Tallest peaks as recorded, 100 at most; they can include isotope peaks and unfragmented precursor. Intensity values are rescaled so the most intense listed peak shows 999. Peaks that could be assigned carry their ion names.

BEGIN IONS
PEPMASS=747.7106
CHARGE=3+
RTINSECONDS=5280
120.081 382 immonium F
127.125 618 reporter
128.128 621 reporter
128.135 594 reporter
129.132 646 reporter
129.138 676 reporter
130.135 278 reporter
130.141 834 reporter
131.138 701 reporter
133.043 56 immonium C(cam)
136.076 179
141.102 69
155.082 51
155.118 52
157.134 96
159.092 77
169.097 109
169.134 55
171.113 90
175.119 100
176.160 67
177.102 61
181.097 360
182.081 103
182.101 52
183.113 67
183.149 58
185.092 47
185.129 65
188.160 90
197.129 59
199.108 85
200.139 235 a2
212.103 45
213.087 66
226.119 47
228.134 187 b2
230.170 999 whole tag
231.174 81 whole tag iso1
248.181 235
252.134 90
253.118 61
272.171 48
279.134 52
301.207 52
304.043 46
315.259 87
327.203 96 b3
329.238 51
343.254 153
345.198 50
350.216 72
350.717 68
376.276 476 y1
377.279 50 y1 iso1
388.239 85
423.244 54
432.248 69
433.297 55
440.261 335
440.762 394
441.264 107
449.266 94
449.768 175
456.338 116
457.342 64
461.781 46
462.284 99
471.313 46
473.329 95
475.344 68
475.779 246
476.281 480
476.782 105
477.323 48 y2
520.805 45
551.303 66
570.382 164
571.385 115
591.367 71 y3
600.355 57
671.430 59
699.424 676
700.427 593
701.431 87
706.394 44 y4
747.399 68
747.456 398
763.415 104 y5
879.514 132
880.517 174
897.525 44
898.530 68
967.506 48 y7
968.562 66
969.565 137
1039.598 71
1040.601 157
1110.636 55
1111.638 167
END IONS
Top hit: NIVAVGAGFC(cam)DGLGFGDNTK(tmt), probability 0.90
Mods: carbamidomethylation on C10 and a TMT 6/10/11-plex tag on K20
Formula: C95[13C]4H154N25[15N]O31S
Calculated monoisotopic mass: 2240.1099 Da
From protein: Glycerol-3-phosphate dehydrogenase [NAD(+)], cytoplasmic (Gpd1, P13707)
Residues: 205-224
Organism: Mus musculus
Residues whose order the peaks leave open: N1-I2, A4-L13, G14-F15

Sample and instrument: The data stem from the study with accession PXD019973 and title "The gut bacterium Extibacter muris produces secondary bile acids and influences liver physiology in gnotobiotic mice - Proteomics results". Taxonomy: Mus musculus. Mice were colonized from birth with the minimal microbiota Oligo-MM with or without Extibacter muris and fed a low-fat or high-fat diet for eight weeks. Liver proteomes were measured by TMT-labelled untargeted proteomics to assess the effect of E. muris colonization. Experimental condition: material: liver. The protein sample was treated with trypsin for digestion. For these measurements the instrument was Q Exactive HF.